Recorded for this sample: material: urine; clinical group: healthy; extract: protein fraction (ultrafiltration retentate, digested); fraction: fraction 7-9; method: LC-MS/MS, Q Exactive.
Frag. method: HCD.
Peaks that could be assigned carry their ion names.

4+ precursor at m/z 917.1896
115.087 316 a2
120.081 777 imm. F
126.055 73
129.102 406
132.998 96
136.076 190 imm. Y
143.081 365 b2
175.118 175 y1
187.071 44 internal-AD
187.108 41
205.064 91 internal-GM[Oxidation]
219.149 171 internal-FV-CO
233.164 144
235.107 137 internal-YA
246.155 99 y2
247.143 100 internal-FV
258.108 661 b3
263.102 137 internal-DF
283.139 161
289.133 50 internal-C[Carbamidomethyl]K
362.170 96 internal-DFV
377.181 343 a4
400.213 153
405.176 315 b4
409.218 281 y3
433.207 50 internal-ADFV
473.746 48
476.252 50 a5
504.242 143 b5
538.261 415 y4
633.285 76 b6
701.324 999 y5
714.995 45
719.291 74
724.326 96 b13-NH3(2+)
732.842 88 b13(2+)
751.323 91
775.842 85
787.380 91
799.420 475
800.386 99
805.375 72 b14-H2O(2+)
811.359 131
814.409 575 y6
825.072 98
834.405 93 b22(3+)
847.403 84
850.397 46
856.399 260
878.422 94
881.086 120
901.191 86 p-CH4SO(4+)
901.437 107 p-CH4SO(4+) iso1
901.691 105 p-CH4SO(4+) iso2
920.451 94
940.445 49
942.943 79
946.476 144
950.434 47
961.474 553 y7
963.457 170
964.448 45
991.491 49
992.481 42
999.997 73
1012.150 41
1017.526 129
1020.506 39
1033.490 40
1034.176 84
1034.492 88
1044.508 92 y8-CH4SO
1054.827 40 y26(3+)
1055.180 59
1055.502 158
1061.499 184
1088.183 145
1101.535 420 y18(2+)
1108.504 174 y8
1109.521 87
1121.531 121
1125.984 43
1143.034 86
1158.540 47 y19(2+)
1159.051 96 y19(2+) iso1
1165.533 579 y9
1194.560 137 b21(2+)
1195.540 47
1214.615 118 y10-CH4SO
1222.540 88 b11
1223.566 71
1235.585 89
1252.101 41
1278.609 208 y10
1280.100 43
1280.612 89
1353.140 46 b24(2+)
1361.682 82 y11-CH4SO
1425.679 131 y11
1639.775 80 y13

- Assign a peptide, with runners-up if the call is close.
  AADFVESKDVC[Carbamidomethyl]KNYAEAKDVFLGM[Oxidation]FLYEYAR - very strong, 99%

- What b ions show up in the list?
  b2, b3, b4, b5, b6, b11, b13, b21, b22 and b24.

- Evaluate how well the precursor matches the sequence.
  The calculated m/z is 917.1877, so the error is +2.0 ppm.